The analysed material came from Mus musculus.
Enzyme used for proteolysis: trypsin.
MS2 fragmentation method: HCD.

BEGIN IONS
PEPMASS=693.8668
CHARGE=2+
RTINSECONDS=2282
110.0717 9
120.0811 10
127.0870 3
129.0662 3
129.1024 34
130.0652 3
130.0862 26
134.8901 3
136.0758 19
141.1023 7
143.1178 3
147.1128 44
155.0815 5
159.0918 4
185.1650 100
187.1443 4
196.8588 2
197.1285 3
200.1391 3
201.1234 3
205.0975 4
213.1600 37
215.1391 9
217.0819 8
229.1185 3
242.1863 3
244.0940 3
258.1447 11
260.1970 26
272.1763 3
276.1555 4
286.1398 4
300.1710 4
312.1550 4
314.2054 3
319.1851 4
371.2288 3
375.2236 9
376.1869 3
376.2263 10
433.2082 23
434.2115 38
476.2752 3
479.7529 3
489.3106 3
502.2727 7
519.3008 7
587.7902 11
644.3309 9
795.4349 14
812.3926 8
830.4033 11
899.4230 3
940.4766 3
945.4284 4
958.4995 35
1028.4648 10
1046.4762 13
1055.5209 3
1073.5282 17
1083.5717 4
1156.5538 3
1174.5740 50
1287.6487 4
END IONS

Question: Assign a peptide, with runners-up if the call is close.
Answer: VLTDYYRSLEK
Confidence in the match: near certain, 99%

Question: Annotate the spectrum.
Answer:
mz,ion
185.1650,a2+
1174.5740,y9+
147.1128,y1+
213.1600,b2+
958.4995,y7+
129.1024,y1-H2O+
130.0862,y1-NH3+
136.0758,imm Y
1073.5282,y8+
795.4349,y6+
587.7902,y9++
258.1447,y2-H2O+
215.1391,internal LT
644.3309,y10++
217.0819,internal TD
187.1443,internal LT-CO
1287.6487,y10+
276.1555,y2+
479.7529,y7++
371.2288,y3-H2O+
201.1234,internal SL
1055.5209,y8-H2O+
197.1285,internal LT-H2O
314.2054,b3+
1156.5538,y9-H2O+
476.2752,y4+

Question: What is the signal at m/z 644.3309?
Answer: At m/z 644.3309: y10++, corresponding to the last 10 residues (LTDYYRSLEK), charge 2+.

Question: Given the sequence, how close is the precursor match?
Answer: The computed m/z is 693.8668; the error is therefore 0.0 ppm.

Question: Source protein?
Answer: Bifunctional 3'-phosphoadenosine 5'-phosphosulfate synthase 2 (Papss2, O88428), residues 609 to 619; the same sequence is also encoded elsewhere (other genes: 1).

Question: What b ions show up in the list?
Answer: b2 and b3.